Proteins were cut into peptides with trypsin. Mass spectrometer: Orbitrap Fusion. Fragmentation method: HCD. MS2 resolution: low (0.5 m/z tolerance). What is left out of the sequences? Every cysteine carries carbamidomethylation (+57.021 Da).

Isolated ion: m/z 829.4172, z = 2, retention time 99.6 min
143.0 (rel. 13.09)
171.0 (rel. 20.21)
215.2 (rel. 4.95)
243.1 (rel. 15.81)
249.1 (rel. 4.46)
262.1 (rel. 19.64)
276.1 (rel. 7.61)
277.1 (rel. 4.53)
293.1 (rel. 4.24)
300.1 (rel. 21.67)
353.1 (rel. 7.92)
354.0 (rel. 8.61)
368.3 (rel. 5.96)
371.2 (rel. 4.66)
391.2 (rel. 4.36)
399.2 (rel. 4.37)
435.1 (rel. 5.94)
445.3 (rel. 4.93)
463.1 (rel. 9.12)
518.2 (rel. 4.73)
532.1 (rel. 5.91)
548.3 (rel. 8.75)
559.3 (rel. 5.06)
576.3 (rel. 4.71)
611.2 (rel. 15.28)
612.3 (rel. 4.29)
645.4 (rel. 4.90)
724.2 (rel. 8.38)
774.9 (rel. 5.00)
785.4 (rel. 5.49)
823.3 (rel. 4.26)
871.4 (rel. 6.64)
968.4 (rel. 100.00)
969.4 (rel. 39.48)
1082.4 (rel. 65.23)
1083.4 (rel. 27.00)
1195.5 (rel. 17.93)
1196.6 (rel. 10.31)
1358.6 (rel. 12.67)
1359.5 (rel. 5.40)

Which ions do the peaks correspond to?
- 262.1: y2
- 611.2: y5
- 724.2: y6
- 871.4: y7
- 968.4: y8
- 1082.4: y9
- 1195.5: y10
- 1358.6: y11
- 171.0: b2
- 300.1: b3
- 463.1: b4
- 576.3: b5
- 143.0: a2
- 435.1: a4
- 548.3: a5
- 612.3: y5 13C
- 969.4: y8 13C
- 1083.4: y9 13C
- 1196.6: y10 13C
- 1359.5: y11 13C

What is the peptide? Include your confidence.
1. GIEYLNPFLSFDSR	confident, 99%